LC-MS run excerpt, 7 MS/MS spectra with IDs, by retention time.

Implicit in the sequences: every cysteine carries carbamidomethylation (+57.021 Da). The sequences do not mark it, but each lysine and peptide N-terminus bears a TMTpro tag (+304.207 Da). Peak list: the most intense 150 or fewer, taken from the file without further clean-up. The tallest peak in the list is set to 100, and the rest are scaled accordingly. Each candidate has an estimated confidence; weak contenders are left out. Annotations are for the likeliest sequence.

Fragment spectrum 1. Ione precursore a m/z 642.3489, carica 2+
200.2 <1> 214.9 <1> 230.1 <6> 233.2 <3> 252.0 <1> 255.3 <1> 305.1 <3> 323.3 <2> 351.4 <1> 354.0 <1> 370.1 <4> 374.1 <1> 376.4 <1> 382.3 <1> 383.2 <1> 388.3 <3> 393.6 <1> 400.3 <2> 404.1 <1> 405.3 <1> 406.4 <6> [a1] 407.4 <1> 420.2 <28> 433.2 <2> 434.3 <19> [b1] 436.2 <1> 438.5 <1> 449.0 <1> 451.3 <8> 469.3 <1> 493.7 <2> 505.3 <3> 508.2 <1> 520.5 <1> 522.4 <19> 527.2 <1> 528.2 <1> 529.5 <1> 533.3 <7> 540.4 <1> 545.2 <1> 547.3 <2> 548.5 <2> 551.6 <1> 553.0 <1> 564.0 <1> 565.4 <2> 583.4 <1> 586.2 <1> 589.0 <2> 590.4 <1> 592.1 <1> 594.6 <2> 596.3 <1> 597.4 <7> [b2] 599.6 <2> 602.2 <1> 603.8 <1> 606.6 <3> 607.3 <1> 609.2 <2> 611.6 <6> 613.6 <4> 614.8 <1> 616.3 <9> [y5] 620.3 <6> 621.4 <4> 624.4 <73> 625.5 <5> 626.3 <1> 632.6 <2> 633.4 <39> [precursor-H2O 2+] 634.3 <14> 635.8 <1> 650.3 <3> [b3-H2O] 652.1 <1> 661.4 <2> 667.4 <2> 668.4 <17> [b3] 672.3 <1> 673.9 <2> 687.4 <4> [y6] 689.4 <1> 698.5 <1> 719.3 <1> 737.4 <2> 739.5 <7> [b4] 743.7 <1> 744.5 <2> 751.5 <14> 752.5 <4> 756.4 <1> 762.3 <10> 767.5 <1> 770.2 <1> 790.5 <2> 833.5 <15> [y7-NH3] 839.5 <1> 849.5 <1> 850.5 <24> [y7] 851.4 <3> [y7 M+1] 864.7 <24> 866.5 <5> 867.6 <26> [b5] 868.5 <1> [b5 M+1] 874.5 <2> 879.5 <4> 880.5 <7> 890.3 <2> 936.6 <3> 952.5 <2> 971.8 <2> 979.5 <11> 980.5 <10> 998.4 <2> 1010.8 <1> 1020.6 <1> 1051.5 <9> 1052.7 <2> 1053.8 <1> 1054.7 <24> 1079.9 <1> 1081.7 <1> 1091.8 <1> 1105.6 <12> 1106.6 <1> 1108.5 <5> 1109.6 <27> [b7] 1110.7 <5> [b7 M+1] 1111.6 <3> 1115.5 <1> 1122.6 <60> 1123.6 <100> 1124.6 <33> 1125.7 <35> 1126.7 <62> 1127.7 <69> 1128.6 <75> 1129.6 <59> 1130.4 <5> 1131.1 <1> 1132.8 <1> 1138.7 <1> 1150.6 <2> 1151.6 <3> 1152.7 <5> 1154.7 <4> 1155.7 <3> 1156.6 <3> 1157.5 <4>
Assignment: EYAAQLER
Confidence: 90%
Elemental formula: C50[13C]7H91N13[15N]2O18; Protein: Coiled-coil and C2 domain-containing protein 1A (CC2D1A, Q6P1N0); Location: 904-911

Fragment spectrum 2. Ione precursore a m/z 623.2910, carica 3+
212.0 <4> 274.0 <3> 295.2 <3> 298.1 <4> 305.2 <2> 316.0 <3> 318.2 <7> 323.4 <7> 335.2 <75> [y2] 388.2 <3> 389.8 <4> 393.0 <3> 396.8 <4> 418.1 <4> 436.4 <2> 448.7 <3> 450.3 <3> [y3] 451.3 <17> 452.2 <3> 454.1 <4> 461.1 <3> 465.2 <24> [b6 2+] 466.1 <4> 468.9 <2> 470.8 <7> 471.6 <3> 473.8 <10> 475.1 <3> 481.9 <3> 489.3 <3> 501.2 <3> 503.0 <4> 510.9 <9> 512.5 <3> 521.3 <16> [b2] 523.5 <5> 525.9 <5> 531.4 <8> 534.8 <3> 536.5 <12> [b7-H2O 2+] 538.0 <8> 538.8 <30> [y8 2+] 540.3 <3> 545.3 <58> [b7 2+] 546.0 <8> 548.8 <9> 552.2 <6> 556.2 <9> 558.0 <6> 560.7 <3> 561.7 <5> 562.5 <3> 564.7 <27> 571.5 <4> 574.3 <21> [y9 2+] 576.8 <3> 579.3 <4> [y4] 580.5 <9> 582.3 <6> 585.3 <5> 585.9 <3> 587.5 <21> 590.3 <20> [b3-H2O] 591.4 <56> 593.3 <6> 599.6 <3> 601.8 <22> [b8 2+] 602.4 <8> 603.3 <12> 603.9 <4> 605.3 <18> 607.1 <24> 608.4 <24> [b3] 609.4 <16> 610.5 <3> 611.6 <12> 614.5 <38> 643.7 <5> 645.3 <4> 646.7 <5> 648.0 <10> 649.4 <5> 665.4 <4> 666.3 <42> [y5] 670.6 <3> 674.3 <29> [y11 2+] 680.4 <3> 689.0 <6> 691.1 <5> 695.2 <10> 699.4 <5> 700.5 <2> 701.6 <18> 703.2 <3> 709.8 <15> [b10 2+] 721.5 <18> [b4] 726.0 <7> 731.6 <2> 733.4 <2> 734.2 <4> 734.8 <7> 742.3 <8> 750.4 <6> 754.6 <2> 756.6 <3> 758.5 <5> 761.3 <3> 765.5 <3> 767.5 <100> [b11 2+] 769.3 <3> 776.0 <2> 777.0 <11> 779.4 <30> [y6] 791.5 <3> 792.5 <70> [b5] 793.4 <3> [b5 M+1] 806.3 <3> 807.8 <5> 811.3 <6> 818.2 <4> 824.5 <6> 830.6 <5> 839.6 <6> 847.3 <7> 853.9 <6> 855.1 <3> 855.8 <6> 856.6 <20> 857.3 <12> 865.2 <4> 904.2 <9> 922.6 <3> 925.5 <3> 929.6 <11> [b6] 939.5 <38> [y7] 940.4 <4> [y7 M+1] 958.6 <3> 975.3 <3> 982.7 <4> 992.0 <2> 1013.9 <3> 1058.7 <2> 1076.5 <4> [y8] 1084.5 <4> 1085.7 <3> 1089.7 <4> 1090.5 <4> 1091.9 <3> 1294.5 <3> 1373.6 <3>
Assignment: TDSLAHCISEDCR
Confidence: 99%
Elemental formula: C68[13C]7H123N21[15N]2O28S2; Protein: ADP-ribose glycohydrolase OARD1 (OARD1, Q9Y530); Location: 27-39

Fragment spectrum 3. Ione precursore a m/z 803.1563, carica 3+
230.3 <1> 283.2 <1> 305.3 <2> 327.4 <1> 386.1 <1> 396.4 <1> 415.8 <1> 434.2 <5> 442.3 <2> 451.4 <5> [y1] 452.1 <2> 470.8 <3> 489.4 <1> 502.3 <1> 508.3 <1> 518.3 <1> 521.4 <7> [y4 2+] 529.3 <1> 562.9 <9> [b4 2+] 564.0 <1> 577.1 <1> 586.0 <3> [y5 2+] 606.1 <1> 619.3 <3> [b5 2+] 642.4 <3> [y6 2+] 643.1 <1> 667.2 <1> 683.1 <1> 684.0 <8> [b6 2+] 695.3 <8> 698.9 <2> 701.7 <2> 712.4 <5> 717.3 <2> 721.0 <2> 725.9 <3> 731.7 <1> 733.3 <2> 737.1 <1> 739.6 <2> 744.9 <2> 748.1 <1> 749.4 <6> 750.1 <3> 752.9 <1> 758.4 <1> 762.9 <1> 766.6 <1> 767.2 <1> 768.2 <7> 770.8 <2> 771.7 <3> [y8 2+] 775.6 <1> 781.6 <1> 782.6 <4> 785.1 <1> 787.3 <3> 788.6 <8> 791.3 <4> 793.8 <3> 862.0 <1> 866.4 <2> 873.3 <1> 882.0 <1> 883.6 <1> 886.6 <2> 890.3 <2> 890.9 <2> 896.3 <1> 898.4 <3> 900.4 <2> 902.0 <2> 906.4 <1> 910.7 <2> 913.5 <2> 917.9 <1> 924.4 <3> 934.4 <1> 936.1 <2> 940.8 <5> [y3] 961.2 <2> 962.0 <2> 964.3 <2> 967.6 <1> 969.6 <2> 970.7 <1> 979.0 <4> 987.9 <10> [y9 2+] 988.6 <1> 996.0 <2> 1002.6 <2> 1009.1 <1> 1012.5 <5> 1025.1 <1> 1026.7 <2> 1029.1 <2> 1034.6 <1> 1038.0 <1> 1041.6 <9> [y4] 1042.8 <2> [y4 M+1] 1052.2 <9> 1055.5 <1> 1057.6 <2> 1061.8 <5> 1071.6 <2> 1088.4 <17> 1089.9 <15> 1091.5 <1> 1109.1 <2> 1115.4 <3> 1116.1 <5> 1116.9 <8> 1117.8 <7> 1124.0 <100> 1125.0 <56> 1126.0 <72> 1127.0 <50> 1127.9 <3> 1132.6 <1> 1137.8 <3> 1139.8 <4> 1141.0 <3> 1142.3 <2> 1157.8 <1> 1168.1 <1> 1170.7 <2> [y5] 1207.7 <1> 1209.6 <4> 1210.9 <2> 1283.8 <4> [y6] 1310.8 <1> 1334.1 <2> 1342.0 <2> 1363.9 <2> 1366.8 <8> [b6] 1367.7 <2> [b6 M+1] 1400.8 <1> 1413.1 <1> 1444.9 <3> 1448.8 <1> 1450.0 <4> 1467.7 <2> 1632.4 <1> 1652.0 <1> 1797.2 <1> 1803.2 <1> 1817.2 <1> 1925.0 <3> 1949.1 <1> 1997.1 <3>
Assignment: EKEELETGKK
Confidence: 99%
Elemental formula: C82[13C]28H187N17[15N]8O32; Protein: Eukaryotic translation initiation factor 5B (EIF5B, O60841); Location: 255-264

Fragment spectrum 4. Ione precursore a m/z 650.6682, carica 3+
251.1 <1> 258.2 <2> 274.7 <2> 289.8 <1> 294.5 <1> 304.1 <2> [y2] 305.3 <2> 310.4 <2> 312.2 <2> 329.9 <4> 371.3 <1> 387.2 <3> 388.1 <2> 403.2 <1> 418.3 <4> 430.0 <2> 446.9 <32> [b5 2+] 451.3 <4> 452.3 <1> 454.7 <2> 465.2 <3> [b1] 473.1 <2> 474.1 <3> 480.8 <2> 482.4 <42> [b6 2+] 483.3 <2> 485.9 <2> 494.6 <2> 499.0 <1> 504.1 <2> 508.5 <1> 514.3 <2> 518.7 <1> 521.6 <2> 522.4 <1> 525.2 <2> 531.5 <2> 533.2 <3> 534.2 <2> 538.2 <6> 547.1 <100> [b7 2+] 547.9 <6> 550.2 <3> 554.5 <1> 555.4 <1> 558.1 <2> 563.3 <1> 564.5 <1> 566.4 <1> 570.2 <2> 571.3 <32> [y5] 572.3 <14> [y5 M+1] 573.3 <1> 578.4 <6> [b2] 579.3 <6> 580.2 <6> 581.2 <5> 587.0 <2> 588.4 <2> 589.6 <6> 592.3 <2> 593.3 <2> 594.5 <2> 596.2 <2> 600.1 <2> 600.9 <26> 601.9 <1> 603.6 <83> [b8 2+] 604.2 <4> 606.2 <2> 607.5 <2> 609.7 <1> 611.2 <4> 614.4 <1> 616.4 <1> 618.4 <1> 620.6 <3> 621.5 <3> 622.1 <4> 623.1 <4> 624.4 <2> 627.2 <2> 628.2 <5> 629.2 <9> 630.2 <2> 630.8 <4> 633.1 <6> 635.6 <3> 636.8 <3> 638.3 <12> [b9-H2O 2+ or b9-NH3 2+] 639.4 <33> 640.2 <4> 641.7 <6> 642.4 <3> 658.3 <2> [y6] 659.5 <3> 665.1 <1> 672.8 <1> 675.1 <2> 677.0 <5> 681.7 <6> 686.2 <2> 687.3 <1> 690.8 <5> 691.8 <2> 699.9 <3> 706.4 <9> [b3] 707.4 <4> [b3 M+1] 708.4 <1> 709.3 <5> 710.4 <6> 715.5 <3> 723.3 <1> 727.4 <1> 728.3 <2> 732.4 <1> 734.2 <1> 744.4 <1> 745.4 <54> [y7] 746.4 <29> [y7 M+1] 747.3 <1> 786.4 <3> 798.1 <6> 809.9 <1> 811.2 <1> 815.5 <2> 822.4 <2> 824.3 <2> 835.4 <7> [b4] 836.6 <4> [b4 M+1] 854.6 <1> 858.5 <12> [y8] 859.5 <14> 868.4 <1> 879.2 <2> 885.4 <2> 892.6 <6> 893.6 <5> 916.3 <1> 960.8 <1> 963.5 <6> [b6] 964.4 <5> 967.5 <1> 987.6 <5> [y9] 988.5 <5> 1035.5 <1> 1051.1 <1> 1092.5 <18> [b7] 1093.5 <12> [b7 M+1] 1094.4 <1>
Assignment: CLQEGAEISSPAVER
Confidence: 99%
Elemental formula: C75[13C]7H137N21[15N]2O29S; Protein: Zinc phosphodiesterase ELAC protein 2 (ELAC2, Q9BQ52); Location: 609-623

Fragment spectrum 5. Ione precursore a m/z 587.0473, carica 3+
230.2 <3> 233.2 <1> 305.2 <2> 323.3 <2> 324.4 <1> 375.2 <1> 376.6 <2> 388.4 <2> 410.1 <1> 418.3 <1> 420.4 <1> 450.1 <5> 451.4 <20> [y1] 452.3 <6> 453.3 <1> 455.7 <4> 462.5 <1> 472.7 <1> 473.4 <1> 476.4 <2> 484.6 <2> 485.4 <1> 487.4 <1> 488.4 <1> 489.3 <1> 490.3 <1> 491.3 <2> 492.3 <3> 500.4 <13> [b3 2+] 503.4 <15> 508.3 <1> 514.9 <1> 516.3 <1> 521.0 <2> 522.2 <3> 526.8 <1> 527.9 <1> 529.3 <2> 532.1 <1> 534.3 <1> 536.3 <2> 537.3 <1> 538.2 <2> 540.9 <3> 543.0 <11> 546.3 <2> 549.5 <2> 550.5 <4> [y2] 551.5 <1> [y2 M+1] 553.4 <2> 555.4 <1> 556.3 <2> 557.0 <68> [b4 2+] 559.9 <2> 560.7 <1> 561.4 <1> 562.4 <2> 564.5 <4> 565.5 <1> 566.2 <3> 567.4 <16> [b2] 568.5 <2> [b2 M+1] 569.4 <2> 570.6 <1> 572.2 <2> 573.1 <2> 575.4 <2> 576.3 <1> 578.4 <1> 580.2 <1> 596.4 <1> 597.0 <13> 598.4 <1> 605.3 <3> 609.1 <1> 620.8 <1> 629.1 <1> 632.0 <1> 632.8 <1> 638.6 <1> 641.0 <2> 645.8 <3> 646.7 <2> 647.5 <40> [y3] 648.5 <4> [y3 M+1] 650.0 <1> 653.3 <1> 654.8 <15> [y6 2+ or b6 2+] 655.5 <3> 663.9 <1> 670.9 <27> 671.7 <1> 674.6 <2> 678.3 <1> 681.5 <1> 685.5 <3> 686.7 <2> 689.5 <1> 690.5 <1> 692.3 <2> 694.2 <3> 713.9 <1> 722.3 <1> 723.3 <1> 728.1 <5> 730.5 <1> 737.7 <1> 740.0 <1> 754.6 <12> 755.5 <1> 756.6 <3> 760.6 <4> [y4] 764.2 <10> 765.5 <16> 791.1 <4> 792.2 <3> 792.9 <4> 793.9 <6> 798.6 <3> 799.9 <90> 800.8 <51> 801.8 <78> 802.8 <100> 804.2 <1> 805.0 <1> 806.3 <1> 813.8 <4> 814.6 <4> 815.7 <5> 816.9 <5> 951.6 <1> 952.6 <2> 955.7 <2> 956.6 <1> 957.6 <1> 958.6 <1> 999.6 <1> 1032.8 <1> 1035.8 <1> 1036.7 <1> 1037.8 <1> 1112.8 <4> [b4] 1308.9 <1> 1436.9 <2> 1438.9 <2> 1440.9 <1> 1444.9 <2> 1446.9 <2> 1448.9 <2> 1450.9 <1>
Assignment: FDKLPVK
Confidence: 99%
Elemental formula: C65[13C]21H142N12[15N]6O19; Protein: AT-rich interactive domain-containing protein 1A (ARID1A, O14497); Location: 1809-1815

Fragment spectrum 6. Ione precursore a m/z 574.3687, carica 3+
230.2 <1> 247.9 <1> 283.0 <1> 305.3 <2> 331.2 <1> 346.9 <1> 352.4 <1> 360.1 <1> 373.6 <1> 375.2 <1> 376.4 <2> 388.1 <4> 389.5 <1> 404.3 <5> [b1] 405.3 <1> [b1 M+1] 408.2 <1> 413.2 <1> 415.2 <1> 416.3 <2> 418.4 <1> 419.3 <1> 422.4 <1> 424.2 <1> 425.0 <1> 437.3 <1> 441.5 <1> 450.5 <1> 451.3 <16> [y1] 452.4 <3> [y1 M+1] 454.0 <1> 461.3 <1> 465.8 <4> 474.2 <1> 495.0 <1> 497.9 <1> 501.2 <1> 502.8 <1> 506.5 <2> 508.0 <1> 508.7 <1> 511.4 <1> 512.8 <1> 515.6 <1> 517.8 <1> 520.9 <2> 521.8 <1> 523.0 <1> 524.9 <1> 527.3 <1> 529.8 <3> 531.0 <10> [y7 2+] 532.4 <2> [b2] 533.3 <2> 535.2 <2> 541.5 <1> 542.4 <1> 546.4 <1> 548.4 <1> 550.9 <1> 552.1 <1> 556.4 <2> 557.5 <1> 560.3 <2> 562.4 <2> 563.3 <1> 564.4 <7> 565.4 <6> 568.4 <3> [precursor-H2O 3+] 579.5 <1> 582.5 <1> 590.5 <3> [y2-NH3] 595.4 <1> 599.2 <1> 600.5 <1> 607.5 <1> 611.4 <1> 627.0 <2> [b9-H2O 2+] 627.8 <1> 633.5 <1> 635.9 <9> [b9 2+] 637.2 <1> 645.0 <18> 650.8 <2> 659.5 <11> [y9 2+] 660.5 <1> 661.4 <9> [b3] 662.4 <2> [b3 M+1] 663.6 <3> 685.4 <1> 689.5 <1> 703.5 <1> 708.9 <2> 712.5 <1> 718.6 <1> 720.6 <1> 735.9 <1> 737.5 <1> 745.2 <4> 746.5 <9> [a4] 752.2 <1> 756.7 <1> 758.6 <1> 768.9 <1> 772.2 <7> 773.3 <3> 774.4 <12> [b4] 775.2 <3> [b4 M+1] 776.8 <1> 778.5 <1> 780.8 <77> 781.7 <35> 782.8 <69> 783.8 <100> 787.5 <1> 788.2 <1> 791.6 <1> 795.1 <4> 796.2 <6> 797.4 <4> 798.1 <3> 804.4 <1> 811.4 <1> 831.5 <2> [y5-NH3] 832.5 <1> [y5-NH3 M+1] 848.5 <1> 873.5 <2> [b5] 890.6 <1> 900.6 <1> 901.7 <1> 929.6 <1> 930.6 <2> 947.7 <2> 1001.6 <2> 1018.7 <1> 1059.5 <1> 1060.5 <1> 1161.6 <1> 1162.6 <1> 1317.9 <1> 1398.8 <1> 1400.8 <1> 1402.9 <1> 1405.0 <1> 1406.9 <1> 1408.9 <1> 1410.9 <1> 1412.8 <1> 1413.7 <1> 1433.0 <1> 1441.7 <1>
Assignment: VQEIVGALRK
Confidence: 99%
Elemental formula: C65[13C]14H139N17[15N]4O20; Protein: 7-methylguanosine phosphate-specific 5'-nucleotidase (NT5C3B, Q969T7); Location: 21-30

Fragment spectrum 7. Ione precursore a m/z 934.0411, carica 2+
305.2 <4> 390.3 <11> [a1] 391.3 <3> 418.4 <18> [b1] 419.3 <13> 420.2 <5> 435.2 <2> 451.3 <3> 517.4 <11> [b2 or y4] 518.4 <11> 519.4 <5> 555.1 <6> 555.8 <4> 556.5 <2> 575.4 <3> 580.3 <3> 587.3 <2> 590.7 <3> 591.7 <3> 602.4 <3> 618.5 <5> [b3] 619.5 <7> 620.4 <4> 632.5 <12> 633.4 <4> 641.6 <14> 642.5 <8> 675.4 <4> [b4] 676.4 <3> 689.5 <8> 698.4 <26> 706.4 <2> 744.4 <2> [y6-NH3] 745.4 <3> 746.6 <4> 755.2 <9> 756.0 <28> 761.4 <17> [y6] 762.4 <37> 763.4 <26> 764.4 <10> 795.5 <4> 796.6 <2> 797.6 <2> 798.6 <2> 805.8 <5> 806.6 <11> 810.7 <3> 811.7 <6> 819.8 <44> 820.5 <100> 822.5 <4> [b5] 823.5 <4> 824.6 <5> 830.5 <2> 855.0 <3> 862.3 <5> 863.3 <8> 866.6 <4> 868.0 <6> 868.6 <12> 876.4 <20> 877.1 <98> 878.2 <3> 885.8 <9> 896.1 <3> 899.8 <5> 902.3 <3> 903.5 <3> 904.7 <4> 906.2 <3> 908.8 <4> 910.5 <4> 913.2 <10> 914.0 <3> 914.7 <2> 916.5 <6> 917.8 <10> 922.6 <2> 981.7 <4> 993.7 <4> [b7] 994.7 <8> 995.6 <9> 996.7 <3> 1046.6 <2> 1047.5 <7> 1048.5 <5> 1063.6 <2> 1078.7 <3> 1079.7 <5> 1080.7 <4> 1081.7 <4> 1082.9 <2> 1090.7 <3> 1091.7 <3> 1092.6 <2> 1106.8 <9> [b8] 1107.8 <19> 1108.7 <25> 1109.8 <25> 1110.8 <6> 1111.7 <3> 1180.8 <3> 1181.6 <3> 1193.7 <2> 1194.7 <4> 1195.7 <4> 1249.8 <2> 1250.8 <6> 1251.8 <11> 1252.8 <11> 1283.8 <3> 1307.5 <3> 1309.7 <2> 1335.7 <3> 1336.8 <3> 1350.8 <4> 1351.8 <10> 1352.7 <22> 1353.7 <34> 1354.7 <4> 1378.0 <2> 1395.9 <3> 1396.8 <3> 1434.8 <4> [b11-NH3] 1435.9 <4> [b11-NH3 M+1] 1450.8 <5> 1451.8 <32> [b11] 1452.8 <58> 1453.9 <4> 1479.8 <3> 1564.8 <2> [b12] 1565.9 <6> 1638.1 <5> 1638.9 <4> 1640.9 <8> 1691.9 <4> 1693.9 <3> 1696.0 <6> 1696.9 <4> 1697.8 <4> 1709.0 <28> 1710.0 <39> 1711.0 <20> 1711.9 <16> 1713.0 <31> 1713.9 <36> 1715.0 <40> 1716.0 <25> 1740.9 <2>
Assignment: IVTGFNGIPFTIQR
Confidence: 90%
Elemental formula: C81[13C]7H140N20[15N]2O22; Protein: Serine/threonine-protein phosphatase 4 regulatory subunit 2 (PPP4R2, Q9NY27); Location: 90-103

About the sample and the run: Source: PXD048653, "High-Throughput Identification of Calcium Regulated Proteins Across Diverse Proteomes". The origin of the sample is Homo sapiens. Recorded for this sample: strain: HEK293T; material: cell lysate, soluble fraction after heating; treatment: thermal gradient 42-62 °C (PISA); fraction: 3. Digestion protease: trypsin. These are CID spectra acquired on Orbitrap Eclipse. Fragments were measured at unit resolution, so match them within 0.5 m/z.